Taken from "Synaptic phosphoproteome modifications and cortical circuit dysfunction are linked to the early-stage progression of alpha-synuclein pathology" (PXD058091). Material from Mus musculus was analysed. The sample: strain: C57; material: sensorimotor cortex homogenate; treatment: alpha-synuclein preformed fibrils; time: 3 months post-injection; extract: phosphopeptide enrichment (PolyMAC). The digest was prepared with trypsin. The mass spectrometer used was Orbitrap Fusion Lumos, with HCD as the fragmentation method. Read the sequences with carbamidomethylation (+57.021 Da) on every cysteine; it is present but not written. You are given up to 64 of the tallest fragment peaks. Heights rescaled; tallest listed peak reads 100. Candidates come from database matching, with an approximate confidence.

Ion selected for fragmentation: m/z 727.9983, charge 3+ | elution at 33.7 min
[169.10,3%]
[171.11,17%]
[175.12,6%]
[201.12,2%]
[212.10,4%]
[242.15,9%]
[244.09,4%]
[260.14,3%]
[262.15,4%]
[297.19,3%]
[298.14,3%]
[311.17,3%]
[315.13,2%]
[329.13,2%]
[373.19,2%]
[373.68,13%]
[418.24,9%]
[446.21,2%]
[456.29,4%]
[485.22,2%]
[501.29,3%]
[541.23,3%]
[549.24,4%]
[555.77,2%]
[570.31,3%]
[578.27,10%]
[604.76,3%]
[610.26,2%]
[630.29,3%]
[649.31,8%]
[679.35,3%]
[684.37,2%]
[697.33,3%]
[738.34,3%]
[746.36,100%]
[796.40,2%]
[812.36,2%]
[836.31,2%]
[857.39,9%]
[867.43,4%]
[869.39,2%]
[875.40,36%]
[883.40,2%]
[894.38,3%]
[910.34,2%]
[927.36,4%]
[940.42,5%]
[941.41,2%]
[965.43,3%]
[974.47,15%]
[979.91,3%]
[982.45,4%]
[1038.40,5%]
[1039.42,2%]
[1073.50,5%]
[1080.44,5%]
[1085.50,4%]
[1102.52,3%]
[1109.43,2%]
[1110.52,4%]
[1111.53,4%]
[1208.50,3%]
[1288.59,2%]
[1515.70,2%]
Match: VAAMKS[Phospho]PEADQVEPACGVSR
ID confidence: 99%
Next best: none
Modifications: phosphorylation on S6; Formula: C86H145N26O34PS2; Monoisotopic mass: 2180.9596 Da; Mass error: +6.2 ppm; Intensity explained: 76%; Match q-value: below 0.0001; Protein match: Protein FAM110B (Fam110b, Q8C739); Protein positions: 229-248
Peak identities:
m/z 169.10: PA internal
m/z 171.11: b2
m/z 175.12: y1
m/z 242.15: b3
m/z 244.09: DQ internal
m/z 260.14: MK internal
m/z 262.15: y2
m/z 298.14: PEA internal
m/z 315.13: ADQ internal
m/z 329.13: PAC internal
m/z 373.19: b4
m/z 373.68: y7++
m/z 418.24: y4
m/z 485.22: PACGV internal
m/z 501.29: b5
m/z 541.23: PEADQ internal
m/z 555.77: b11-H3PO4++
m/z 570.31: b6-H3PO4
m/z 578.27: y5
m/z 604.76: b11++
m/z 649.31: y6
m/z 746.36: y7
m/z 796.40: b8-H3PO4
m/z 857.39: y8-H2O
m/z 867.43: b9-H3PO4
m/z 875.40: y8
m/z 894.38: b8
m/z 974.47: y9
m/z 1080.44: b10
m/z 1085.50: y10-NH3
m/z 1110.52: b11-H3PO4
m/z 1208.50: b11
m/z 1288.59: y12